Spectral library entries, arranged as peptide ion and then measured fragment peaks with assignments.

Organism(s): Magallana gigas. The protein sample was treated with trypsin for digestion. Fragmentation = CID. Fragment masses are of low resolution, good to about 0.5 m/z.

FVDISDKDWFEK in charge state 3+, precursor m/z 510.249
-----
219.10, int 7 = a2
247.02, int 5 = b2
383.58, int 2
426.91, int 2
449.07, int 6
450.06, int 2
460.85, int 1
484.32, int 1
491.39, int 1
492.38, int 3
498.14, int 2
499.01, int 2
500.70, int 2
501.56, int 1
528.03, int 5 = y8 2+
584.51, int 7 = y9 2+
586.66, int 1
589.81, int 2
601.58, int 1
602.77, int 1
609.32, int 1
613.74, int 9
614.64, int 4
633.15, int 3
642.06, int 100 = y10 2+
670.49, int 2
671.51, int 1
691.58, int 10 = y11 2+
-----
Confidence: very high, 99%

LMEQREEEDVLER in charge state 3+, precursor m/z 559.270
-----
169.12, int 3
217.17, int 4 = a2
229.17, int 2
245.20, int 3 = b2
304.31, int 3 = y2
371.36, int 2
410.31, int 2
417.34, int 10 = y3
418.41, int 2 = y3 isotope
428.90, int 35
445.83, int 3
458.72, int 3
478.13, int 2
479.39, int 5
479.99, int 2
485.25, int 2 = b4-NH3
487.06, int 27
488.14, int 2
498.07, int 2
501.18, int 2
502.13, int 2
509.95, int 2
516.44, int 4 = y4
523.56, int 3 = b8 2+
531.64, int 2
536.69, int 2
540.50, int 3
541.56, int 5
544.28, int 3
546.47, int 2
547.40, int 6
549.68, int 11
550.63, int 9
581.01, int 7 = b9 2+
587.76, int 4
588.69, int 2
615.56, int 2
616.53, int 3
621.50, int 2
630.40, int 7
631.41, int 7
632.53, int 4
642.89, int 2
647.50, int 3
651.95, int 8 = y10 2+
652.60, int 3
658.49, int 2
672.73, int 2
674.22, int 8
689.90, int 2
701.28, int 11
702.34, int 3
707.62, int 16 = y11-H2O 2+
716.60, int 100 = y11 2+
729.84, int 2
741.40, int 3
744.88, int 2
746.47, int 2
760.48, int 4 = y6
773.33, int 2
782.18, int 19 = y12 2+
819.50, int 3
820.53, int 2
890.51, int 3
-----
Confidence: very high, 99%

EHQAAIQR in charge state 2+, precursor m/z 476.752
-----
232.21, int 1
249.17, int 4 = b2-H2O
267.18, int 2 = b2
303.27, int 2 = y2
377.29, int 1
395.25, int 1
412.41, int 1
416.36, int 2 = y3
448.25, int 2
458.25, int 2
459.24, int 11
460.09, int 1
467.34, int 7
467.94, int 100 = precursor-H2O 2+
468.99, int 1
487.42, int 2 = y4
519.28, int 2
558.42, int 4 = y5
632.30, int 1
686.46, int 7 = y6
-----
Confidence: very high, 99%

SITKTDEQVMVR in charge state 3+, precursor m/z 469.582
-----
173.24, int 9 = a2
175.19, int 2
201.11, int 8 = b2
235.15, int 3
240.17, int 1
263.18, int 2
274.21, int 3
307.73, int 3
316.77, int 2 = y5 2+
379.10, int 2
387.98, int 2
390.61, int 4
396.84, int 2
405.30, int 16 = y3
409.21, int 2
412.07, int 1
434.98, int 3
438.39, int 2
439.20, int 1
440.00, int 1
443.29, int 10 = b8-H2O 2+
446.13, int 1
447.58, int 3
448.49, int 2
451.12, int 5
452.24, int 12 = b8 2+
453.08, int 3
454.72, int 2
455.72, int 1
456.88, int 7
457.88, int 14
460.18, int 22
461.06, int 11
462.52, int 3
463.24, int 1
484.18, int 2
487.71, int 2
492.92, int 8
501.81, int 5 = b9 2+
504.32, int 13 = y4
509.29, int 4
509.95, int 2
543.94, int 2
549.84, int 3
553.55, int 3
558.31, int 3 = b10-H2O 2+
573.15, int 2
573.84, int 3
574.54, int 3
581.52, int 2
587.00, int 1
587.75, int 4
595.21, int 10 = y10-NH3 2+ or y10-H2O 2+
603.94, int 100 = y10 2+
632.45, int 2
646.53, int 2
675.37, int 10
676.49, int 2
703.36, int 2
710.38, int 2
775.36, int 3 = b7
780.43, int 3
885.50, int 1
903.38, int 4 = b8
-----
Confidence: very high, 99%

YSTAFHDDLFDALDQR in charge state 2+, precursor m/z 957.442
-----
303.31, int 61 = y2
304.28, int 8
418.26, int 12 = y3
531.31, int 8 = y4
602.39, int 79 = y5
603.51, int 19 = y5 isotope
672.84, int 13 = y11 2+
673.56, int 14
707.45, int 21 = b6
708.42, int 10 = b6 isotope
717.47, int 32 = y6
718.48, int 17 = y6 isotope
746.75, int 17 = y12 2+
782.12, int 22 = y13 2+
822.44, int 26 = b7
823.38, int 16 = b7 isotope
824.05, int 10
832.64, int 40 = y14 2+
864.49, int 27 = y7
865.55, int 19 = y7 isotope
866.78, int 9
875.96, int 9 = y15 2+
924.90, int 8
927.72, int 9
930.87, int 8
936.14, int 9
937.33, int 31 = b8
938.36, int 16 = b8 isotope
939.68, int 46
940.52, int 28
941.43, int 10
948.47, int 15 = precursor-H2O 2+
949.13, int 14
977.49, int 31 = y8
978.59, int 9 = y8 isotope
1042.52, int 8
1050.49, int 24 = b9
1051.48, int 11 = b9 isotope
1092.57, int 42 = y9
1093.53, int 34 = y9 isotope
1094.36, int 24
1128.89, int 8
1197.49, int 33 = b10
1198.52, int 12 = b10 isotope
1207.56, int 38 = y10
1208.58, int 29 = y10 isotope
1312.47, int 66 = b11
1313.38, int 51 = b11 isotope
1314.48, int 15
1343.97, int 8
1344.59, int 65 = y11
1345.59, int 44 = y11 isotope
1346.58, int 14
1383.77, int 13 = b12
1478.50, int 8 = b13-H2O
1491.67, int 12 = y12
1492.82, int 15
1496.73, int 23 = b13
1497.73, int 11 = b13 isotope
1593.63, int 16 = b14-H2O
1594.77, int 10 = b14-H2O isotope
1611.59, int 100 = b14
1612.65, int 95 = b14 isotope
1613.72, int 27
-----
Confidence: very high, 99%

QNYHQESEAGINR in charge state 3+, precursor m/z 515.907
-----
175.27, int 15 = y1
199.16, int 5
212.30, int 5
235.19, int 7
272.24, int 5
275.29, int 7
288.19, int 22
289.33, int 24 = y2
303.28, int 11
327.32, int 10
341.16, int 10
342.18, int 4
385.27, int 6 = y3-NH3
387.32, int 7
391.73, int 18 = b6-H2O 2+
392.34, int 6
401.24, int 7
402.36, int 13 = y3
418.17, int 5
426.62, int 4
430.44, int 10
435.48, int 10 = b7-H2O 2+ or y11 3+
444.31, int 5 = b7 2+
447.13, int 12
455.34, int 8
459.34, int 62 = y4
460.40, int 10 = y4 isotope
472.50, int 4
479.31, int 6
480.48, int 7
481.35, int 11
482.34, int 5
483.53, int 8
485.22, int 4
486.10, int 7
491.14, int 18
491.89, int 9
493.44, int 16 = y9-H2O 2+
497.38, int 37
498.33, int 59
499.60, int 48
500.53, int 21
502.23, int 9 = y9 2+
503.47, int 7
504.32, int 86
506.58, int 100
507.42, int 21
525.30, int 10 = b4-H2O
526.55, int 9
530.35, int 37 = y5
531.35, int 5 = y5 isotope
535.50, int 34 = b9-H2O 2+
544.48, int 18 = b9 2+
564.17, int 12
652.44, int 8 = y11 2+
659.39, int 7 = y6
746.40, int 15 = y7
753.45, int 8
755.47, int 7
756.59, int 4
783.31, int 12
795.52, int 6
999.37, int 8
1000.39, int 5
-----
Confidence: very high, 99%